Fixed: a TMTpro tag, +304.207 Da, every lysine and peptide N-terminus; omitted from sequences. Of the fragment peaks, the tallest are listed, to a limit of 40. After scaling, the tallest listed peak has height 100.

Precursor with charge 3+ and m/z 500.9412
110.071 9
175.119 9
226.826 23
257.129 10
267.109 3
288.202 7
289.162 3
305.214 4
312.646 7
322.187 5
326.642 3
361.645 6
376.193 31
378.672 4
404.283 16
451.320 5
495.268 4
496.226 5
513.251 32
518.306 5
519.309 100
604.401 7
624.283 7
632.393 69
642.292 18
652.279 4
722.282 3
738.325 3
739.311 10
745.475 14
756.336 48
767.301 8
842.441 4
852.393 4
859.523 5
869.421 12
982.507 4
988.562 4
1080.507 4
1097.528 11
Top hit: VDLLNQ[+0.9840]HSNR
Estimated confidence: 0.99
PTMs: deamidation on Q6
Chemical formula: C57[13C]7H106N18[15N]2O21
Calculated monoisotopic mass: 1499.8017 Da
Explained intensity: 86%
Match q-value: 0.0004
Peak annotations:
immonium H 110.071
y1 175.119
y4^2+ 257.129
internal Q[+0.9840]H 267.109
y2 289.162
tag ion 305.214
y5-H2O^2+ 312.646
y3 376.193
y6^2+ 378.672
b1 404.283
precursor-NH3^3+ 495.268
y4-NH3 496.226
y4 513.251
b2 519.309
a3 604.401
y5-H2O 624.283
b3 632.393
y5 642.292
y6-H2O 738.325
y6-NH3 739.311
b4 745.475
y6 756.336
y7-NH3 852.393
b5 859.523
y7 869.421
y8 982.507
b6 988.562
y9-NH3 1080.507
y9 1097.528

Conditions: Proteolysis was carried out with trypsin. Tandem mass spectra were obtained on Orbitrap Fusion Lumos.